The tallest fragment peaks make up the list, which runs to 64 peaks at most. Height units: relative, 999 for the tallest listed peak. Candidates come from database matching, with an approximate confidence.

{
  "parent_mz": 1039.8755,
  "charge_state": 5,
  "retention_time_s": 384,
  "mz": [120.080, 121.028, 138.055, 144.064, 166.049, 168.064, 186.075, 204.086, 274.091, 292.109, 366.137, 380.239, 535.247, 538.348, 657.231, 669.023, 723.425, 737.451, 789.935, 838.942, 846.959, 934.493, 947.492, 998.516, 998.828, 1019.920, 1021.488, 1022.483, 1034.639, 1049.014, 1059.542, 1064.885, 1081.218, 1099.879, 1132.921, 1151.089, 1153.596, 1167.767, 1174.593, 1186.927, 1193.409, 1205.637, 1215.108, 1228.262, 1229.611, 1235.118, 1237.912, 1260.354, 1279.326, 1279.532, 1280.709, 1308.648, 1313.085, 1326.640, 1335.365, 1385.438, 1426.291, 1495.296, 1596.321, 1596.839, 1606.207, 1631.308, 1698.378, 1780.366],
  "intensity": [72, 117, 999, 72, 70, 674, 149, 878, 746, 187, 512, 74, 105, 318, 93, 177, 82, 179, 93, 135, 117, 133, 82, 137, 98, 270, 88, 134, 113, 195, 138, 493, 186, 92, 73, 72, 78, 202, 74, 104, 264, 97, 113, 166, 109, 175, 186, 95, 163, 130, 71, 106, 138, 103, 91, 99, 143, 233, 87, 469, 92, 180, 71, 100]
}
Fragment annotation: no assignments
Hits: not identified
Neutral mass: 5194.341 Da

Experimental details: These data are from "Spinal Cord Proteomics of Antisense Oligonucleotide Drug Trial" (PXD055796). The sample was obtained from Homo sapiens. Sample details: run type: fraction series; material: spinal cord tissue; extract: high-pH reversed-phase peptide fraction; fraction: 55. The digestion used trypsin. Instrument and fragmentation method: Orbitrap Astral, HCD.